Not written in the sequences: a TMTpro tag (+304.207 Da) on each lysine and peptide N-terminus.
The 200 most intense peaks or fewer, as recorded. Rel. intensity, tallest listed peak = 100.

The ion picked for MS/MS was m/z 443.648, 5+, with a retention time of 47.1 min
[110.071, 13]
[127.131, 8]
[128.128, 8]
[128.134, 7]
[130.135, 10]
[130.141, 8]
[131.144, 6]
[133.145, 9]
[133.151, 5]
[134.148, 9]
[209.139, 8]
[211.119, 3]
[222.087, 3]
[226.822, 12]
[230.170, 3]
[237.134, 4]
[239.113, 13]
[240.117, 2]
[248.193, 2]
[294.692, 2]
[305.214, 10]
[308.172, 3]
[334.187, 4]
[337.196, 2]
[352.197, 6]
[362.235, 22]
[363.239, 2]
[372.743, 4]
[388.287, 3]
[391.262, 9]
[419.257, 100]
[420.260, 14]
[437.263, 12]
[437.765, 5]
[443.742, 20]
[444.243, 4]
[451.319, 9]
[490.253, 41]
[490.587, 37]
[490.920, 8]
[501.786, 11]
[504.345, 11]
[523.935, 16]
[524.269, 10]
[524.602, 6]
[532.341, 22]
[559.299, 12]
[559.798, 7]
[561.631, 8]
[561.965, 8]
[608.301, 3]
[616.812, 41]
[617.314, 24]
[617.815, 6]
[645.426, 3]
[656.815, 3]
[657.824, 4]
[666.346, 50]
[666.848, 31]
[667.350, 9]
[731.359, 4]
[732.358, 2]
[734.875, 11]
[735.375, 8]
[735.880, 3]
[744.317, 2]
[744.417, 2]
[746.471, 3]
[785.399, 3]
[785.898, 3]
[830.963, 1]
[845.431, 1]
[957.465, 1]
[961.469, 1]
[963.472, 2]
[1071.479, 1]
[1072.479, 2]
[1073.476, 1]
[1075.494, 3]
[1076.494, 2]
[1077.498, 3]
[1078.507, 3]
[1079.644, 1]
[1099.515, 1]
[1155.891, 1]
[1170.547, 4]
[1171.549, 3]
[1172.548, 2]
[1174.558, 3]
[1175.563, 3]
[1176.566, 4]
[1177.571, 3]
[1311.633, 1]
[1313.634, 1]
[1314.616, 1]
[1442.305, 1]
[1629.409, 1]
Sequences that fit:
1) GGILTHVDDEERHK 0.99
Molecular formula: C83[13C]14H158N24[15N]4O30 | Calculated monoisotopic mass: 2213.2050 Da | Backbone bonds with an ion: 13 of 13 | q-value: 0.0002 | Neutral mass: 2213.204 Da | Residues the ladder does not order: none
Annotated peaks: imm. H 110.071; reporter 127.131; reporter 128.128; reporter 128.134; reporter 130.135; reporter 130.141; reporter 131.144; reporter 133.145; reporter 133.151; reporter 134.148; int(HV-28) 209.139; int(TH-28) 211.119; int(HV) 237.134; int(TH) 239.113; int(TH) isotope 240.117; y2^2 294.692; cleaved tag 305.214; int(LTH-18) 334.187; int(LTH) 352.197; b1 362.235; b1 isotope 363.239; y3^2 372.743; a2 391.262; b2 419.257; b2 isotope 420.260; y4^2 437.263; y4^2 isotope 437.765; y1 451.319; y9^3 490.253; y9^3 isotope 490.587; y9^3 2nd isotope 490.920; y5^2 501.786; a3 504.345; y10^3 523.935; y10^3 isotope 524.269; y10^3 2nd isotope 524.602; b3 532.341; y6^2 559.299; y6^2 isotope 559.798; y11^3 561.631; y11^3 isotope 561.965; y7-17^2 608.301; y7^2 616.812; y7^2 isotope 617.314; y7^2 2nd isotope 617.815; b4 645.426; y8^2 666.346; y8^2 isotope 666.848; y8^2 2nd isotope 667.350; y9^2 734.875; y9^2 isotope 735.375; y9^2 2nd isotope 735.880; b5 746.471; y10^2 785.399; y10^2 isotope 785.898

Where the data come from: The sample material stems from Bdellovibrio bacteriovorus HD100. Recorded for this sample: strain: HD100 and K-12 MG1655; material: cell pellet; genotype: wild type; medium: Ca/HEPES buffer. The protein sample was treated with trypsin for digestion. Acquisition instrument: Orbitrap Fusion Lumos.